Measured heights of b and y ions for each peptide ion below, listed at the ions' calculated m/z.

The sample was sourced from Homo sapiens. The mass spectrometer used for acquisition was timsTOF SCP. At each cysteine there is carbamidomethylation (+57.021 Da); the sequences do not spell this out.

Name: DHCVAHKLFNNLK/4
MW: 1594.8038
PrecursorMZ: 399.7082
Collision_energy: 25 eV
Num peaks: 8
253.093 100 b2
260.197 70 y2
374.240 93 y3
413.124 59 b3
488.283 94 y4
512.192 69 b4
583.229 74 b5
748.435 53 y6

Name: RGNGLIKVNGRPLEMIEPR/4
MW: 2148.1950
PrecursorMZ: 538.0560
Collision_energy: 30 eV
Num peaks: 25
214.130 12 b2
272.172 70 y2
323.173 10 y5^2+
328.173 20 b3
385.194 76 b4
401.214 11 y3
419.767 16 b8^2+
492.763 12 y8^2+
498.278 100 b5
514.298 10 y4
599.324 8 y10^2+
611.362 41 b6
645.339 10 y5
656.346 66 y11^2+
688.418 24 b13^2+
705.880 90 y12^2+
739.457 27 b7
752.939 13 b14^2+
769.927 31 y13^2+
774.381 20 y6
818.459 6 b15^2+
826.469 19 y14^2+
875.001 15 b16^2+
887.466 9 y7
984.518 21 y8

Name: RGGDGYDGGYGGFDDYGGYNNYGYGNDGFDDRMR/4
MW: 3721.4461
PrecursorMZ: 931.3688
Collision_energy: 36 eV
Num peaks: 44
289.147 12 y4^2+
306.159 15 y2
361.149 71 b7^2+
386.178 36 b4
389.659 35 b8^2+
418.170 93 b9^2+
420.195 40 y6^2+
443.200 21 b5
448.706 54 y7^2+
462.261 34 y3
499.702 27 b10^2+
528.213 76 b11^2+
556.723 30 b12^2+
563.241 39 y9^2+
577.287 26 y4
591.751 46 y10^2+
606.263 43 b6
630.257 46 b13^2+
673.283 39 y11^2+
687.771 54 b14^2+
701.794 43 y12^2+
721.290 36 b7
745.284 55 b15^2+
778.311 30 b8
783.326 28 y13^2+
826.816 33 b16^2+
835.333 90 b9
840.347 75 y14^2+
855.327 64 b17^2+
883.838 39 b18^2+
896.404 14 y7
897.368 29 y15^2+
965.369 43 b19^2+
978.900 45 y16^2+
998.396 47 b10
1007.411 15 y17^2+
1035.922 100 y18^2+
1055.418 22 b11
1112.439 36 b12
1117.453 6 y19^2+
1174.967 22 y20^2+
1259.508 34 b13
1363.036 29 y24^2+
1489.562 6 b15

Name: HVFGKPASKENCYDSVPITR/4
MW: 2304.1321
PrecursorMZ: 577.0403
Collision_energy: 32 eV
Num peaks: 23
237.135 10 b2
243.655 9 y4^2+
276.167 18 y2
285.163 14 b5^2+
369.208 10 b7^2+
384.203 22 b3
389.251 6 y3
412.724 11 b8^2+
441.224 11 b4
486.303 100 y4
541.293 11 b10^2+
569.319 18 b5
585.372 8 y5
666.372 6 b6
672.404 13 y6
678.330 17 b12^2+
737.409 8 b7
787.431 11 y7
820.391 6 y14^2+
860.891 10 b15^2+
910.425 3 b16^2+
952.536 10 b9
1224.568 8 y10

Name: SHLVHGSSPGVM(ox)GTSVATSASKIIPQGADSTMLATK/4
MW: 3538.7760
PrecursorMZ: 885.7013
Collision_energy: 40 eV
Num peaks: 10
338.182 32 b3
437.251 54 b4
574.310 61 b5
610.303 67 y12^2+
682.325 74 b14^2+
718.363 100 b7
805.395 47 b8
960.509 46 y19^2+
994.487 25 y10
1122.546 37 y11